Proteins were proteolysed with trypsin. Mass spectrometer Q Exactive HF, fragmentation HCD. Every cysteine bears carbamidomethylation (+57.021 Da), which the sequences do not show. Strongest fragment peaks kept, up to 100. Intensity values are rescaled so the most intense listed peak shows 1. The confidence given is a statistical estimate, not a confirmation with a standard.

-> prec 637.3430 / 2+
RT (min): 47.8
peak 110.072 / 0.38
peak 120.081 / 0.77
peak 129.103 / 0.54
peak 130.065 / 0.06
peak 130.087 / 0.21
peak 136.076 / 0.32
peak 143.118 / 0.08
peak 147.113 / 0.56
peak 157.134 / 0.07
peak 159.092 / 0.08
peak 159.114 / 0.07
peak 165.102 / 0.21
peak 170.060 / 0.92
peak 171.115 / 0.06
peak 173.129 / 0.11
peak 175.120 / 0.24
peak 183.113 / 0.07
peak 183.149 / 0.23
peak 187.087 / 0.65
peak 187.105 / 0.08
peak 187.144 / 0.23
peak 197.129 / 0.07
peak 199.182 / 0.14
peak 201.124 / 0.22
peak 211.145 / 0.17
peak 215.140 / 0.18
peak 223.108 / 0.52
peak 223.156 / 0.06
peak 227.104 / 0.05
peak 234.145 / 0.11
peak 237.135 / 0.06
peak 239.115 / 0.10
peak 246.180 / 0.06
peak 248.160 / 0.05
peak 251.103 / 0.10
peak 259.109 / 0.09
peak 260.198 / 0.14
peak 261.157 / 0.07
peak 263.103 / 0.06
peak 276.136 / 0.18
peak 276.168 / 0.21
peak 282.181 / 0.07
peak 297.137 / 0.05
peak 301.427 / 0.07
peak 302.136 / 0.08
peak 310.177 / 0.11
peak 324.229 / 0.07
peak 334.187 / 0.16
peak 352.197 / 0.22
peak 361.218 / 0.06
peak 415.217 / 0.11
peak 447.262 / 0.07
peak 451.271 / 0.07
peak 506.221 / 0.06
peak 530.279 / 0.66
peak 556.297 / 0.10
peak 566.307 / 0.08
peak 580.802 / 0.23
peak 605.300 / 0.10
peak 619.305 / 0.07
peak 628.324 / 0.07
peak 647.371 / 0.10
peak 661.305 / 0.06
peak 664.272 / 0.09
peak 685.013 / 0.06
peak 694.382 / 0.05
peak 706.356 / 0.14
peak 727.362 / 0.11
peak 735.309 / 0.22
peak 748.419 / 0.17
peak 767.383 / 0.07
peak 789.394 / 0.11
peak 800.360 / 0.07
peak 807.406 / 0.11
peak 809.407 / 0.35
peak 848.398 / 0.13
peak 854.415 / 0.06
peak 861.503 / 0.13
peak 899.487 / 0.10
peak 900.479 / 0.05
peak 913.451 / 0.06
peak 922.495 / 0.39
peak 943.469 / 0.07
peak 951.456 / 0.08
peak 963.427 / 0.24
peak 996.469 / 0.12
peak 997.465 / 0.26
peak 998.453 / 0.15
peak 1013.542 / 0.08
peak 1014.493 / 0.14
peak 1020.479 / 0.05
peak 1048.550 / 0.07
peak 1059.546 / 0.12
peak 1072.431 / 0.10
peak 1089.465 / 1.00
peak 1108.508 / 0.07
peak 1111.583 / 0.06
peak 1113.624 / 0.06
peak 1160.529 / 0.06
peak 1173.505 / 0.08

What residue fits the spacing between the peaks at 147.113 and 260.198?
Observed difference: 113.085. Matching residue: leucine or isoleucine (L/I). Residue mass: 113.084.

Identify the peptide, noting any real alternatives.
  ITHIDFSEALK	0.99

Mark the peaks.
imm. F (120.081); y9^2+ (530.279); y1 (147.113); y1-H2O (129.103); y8 (922.495); imm. H (110.072); y7 (809.407); y10^2+ (580.802); a2 (187.144); b3 (352.197); y1-NH3 (130.087); b2 (215.140); b3-H2O (334.187); y2 (260.198); b9 (1014.493); y9 (1059.546); b2-H2O (197.129); y6 (694.382)

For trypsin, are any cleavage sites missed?
None present.

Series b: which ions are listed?
b2, b3 and b9.